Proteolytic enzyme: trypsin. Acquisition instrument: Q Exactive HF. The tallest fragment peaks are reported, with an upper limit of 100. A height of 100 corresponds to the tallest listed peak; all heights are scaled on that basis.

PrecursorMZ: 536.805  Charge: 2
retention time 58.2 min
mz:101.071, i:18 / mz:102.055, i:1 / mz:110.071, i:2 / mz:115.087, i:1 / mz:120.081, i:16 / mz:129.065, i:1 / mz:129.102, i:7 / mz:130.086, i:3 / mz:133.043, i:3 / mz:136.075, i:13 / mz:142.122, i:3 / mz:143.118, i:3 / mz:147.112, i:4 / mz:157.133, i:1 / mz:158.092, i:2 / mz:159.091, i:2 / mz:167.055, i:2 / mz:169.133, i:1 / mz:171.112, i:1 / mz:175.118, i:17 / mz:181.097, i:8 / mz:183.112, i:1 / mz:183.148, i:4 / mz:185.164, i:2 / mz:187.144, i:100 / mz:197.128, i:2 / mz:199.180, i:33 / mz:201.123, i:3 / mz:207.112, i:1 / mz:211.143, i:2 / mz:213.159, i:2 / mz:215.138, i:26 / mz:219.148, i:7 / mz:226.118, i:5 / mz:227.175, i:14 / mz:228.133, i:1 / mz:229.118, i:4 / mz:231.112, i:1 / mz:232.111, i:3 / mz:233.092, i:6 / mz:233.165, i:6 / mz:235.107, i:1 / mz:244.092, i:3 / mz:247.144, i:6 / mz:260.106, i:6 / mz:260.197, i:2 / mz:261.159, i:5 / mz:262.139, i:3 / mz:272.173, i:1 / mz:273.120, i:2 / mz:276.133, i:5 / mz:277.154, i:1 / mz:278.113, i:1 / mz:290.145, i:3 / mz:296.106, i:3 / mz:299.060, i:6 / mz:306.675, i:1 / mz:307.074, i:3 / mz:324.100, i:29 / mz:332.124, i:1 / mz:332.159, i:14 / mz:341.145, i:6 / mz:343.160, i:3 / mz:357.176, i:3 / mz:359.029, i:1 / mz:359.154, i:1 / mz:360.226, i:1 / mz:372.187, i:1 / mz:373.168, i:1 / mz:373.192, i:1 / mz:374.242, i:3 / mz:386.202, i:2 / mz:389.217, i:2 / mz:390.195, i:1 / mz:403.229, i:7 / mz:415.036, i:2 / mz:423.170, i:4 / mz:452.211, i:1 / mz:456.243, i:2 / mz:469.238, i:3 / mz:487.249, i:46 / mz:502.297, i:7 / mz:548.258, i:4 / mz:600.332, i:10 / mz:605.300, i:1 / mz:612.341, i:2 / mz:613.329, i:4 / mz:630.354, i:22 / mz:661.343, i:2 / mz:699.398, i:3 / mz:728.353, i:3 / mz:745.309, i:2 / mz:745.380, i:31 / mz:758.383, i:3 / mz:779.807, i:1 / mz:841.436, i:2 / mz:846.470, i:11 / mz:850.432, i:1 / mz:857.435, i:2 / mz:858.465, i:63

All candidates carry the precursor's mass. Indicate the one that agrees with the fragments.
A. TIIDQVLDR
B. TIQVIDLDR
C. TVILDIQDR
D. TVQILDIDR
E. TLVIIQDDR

A
Match counts for b and y ions: 9 for A, 5 for B, 3 for C, 4 for D and 4 for E.

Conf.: 0.99
Fragment assignments: 175.12 (y1 +R); 290.15 (y2 +D); 403.23 (y3 +L); 502.30 (y4 +V); 630.35 (y5 +Q); 745.38 (y6 +D); 373.19 (y6++); 858.47 (y7 +I); 215.14 (b2 +TI); 158.09 (y1-NH3); 273.12 (y2-NH3); 386.20 (y3-NH3); 612.34 (y5-H2O); 613.33 (y5-NH3); 306.68 (y5-H2O++); 728.35 (y6-NH3); 841.44 (y7-NH3); 197.13 (b2-H2O); 187.14 (a2); 185.16 (internal VL-CO); 199.18 (internal II-CO); 201.12 (internal ID-CO); 213.16 (internal VL); 227.18 (internal II); 228.13 (internal QV); 229.12 (internal ID); 244.09 (internal DQ); 343.16 (internal DQV); 357.18 (internal IDQ); 456.24 (internal IDQV); 101.07 (immonium Q)